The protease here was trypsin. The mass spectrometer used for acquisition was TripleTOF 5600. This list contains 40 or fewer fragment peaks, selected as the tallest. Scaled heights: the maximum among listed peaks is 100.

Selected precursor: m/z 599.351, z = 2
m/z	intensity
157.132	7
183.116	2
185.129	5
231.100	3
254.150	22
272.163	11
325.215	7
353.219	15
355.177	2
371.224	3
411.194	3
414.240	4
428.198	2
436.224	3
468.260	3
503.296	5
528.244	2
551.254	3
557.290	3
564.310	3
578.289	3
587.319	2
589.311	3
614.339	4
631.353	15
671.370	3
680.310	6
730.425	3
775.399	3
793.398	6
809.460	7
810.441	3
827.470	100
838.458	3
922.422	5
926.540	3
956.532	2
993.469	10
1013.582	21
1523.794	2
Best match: AISVPVGAGTLGR (confident, 99%)
PTMs: none | Theoretical neutral mass: 1196.6877 Da | Explained intensity: 71% | Measured neutral mass: 1196.687 Da
Assignments:
- y9, 827.470
- b3-H2O, 254.150
- y11, 1013.582
- b4-H2O, 353.219
- y7, 631.353
- b3, 272.163
- y9-H2O, 809.460
- a2, 157.132
- b2, 185.129
- y5, 503.296
- y9++, 414.240
- b4, 371.224
- y8, 730.425
- y10, 926.540
- y9-NH3, 810.441